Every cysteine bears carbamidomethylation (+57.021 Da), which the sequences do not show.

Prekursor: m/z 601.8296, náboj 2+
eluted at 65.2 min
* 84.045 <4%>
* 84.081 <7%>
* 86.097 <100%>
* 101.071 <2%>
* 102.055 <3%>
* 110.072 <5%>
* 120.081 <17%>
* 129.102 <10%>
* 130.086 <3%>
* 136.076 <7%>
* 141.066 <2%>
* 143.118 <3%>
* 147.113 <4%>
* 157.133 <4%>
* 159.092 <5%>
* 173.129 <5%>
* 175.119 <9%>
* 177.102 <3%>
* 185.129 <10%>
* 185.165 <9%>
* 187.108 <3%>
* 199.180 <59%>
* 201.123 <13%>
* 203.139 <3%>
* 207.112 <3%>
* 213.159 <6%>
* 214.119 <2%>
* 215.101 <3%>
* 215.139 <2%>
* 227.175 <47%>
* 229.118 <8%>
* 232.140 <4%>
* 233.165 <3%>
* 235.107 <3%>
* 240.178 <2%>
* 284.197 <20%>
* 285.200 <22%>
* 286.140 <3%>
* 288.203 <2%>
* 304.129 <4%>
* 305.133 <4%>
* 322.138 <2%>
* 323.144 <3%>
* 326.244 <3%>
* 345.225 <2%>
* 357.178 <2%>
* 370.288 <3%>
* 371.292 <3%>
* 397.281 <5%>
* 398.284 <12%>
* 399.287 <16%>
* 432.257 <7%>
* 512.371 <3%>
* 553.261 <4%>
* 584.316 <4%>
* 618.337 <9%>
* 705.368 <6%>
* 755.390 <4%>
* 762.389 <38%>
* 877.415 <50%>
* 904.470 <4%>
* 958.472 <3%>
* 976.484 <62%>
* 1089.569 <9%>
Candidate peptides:
#1 ILVDGSWSIGR: tentative, 50%
#2 LLVDGSWSIGR: tentative, 50%
Measured neutral mass: 1201.645 Da
Labelled peaks for the first candidate: immonium L/I at 86.10, immonium W at 159.09, SI-CO internal at 173.13, y1 at 175.12, LV-CO internal at 185.17, VD-CO internal at 187.11, a2 at 199.18, SI internal at 201.12, LV internal at 213.16, VD internal at 215.10, b2 at 227.18, y2 at 232.14, b3 at 326.24, y3 at 345.23, y4 at 432.26, y5 at 618.34, y6 at 705.37, y7 at 762.39, y8 at 877.42, y9-H2O at 958.47, y9 at 976.48, y10 at 1089.57

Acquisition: Organism: Homo sapiens. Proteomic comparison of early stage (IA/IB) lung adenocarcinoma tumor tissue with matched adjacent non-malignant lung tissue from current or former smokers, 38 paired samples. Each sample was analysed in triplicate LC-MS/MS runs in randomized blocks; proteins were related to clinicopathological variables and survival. The sample: material: lung tissue; clinical group: adjacent non-malignant lung tissue; method: nanoLC-MS/MS, Q Exactive Plus, data-dependent, label-free. Ion dissociation was performed by HCD.